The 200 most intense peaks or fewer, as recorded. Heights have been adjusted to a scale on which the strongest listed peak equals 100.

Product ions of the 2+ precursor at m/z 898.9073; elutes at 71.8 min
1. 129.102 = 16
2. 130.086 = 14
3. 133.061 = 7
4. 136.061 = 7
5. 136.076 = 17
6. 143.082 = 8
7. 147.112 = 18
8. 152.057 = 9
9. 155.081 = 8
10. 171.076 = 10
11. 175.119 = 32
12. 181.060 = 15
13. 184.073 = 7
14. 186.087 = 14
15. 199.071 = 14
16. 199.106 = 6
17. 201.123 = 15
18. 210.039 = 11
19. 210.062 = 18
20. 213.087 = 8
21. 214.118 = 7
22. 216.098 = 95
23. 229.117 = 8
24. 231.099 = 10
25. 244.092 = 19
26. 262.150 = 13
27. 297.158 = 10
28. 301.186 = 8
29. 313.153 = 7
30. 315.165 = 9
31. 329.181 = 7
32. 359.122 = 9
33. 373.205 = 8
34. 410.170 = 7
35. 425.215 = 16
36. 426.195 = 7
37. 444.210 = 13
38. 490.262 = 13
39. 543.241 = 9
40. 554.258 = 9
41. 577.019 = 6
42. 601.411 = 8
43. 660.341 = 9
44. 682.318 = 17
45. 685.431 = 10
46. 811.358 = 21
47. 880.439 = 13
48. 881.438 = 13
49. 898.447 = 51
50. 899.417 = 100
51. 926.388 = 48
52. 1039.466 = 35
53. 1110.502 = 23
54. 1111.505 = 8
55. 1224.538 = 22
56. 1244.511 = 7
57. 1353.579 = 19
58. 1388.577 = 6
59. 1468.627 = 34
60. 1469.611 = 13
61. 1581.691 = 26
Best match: SQLDENAIDEQESYR, very high
PTMs: none
From protein: Condensin complex subunit dpy-26 (dpy-26, G5EGE9)
Protein's organism: Caenorhabditis elegans
Measured neutral mass: 1795.800 Da
Order not shown by the fragments: S1-Q2, S13-Y14
Fragment annotation:
216.098,b2
926.388,y7
1039.466,y8
1468.627,y12
175.119,y1
1581.691,y13
1110.502,y9
1224.538,y10
811.358,y6
1353.579,y11
244.092,internal EN
136.076,Y immonium
682.318,y5
425.215,y3
201.123,internal LD-CO
186.087,internal NA
199.071,b2-NH3
444.210,b4
554.258,y4
359.122,internal DEN
229.117,internal LD
1111.505,y9 13C
301.186,a3
426.195,b4-H2O
329.181,b3

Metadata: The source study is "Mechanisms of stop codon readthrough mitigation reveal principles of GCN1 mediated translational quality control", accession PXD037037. The study covers Caenorhabditis elegans and Homo sapiens. Protein cleavage by trypsin. These are HCD spectra acquired on Q Exactive HF.